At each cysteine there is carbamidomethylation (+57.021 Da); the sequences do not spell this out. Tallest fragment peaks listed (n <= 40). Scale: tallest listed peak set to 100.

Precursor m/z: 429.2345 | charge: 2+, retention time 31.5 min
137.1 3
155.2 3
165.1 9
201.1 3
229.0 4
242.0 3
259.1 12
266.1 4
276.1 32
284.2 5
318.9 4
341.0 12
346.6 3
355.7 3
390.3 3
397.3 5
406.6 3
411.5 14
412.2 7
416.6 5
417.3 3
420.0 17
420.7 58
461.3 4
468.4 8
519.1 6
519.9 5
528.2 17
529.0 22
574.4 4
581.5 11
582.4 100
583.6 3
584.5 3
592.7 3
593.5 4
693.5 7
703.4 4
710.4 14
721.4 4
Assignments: {"y1 +K(+8)": 155.2, "y2 +E": 284.2, "y3 +I": 397.3, "y4 +A": 468.4, "y5 +N": 582.4, "y6 +Q": 710.4, "b2 +FQ": 276.1, "b3 +N": 390.3, "b4 +A": 461.3, "b5 +I": 574.4, "b6 +E": 703.4, "y1-H2O": 137.1, "y2-H2O": 266.1, "y6-NH3": 693.5, "b2-NH3": 259.1, "precursor-H2O^2": 420.0}
Putative peptide: FQNAIEK(+8) (prob. 99%)
Elemental formula: C32[13C]6H60N8[15N]2O12
Calculated monoisotopic mass: 856.4534 Da
Error: +1.2 ppm
Share of listed intensity explained: 52%
Bond coverage: 6 of 6
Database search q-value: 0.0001
From protein: 6-phosphogluconate dehydrogenase, decarboxylating (NWMN_2201, A0A0H3KID5)
Protein positions: 38-44
Organism: Staphylococcus aureus

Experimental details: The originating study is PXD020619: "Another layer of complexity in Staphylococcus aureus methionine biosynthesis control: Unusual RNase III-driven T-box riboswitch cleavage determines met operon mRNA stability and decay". Source species: Staphylococcus aureus subsp. aureus str. Newman. Digestion protease: trypsin. Method used for fragmentation: CID. MS2 resolution: low (0.5 m/z tolerance).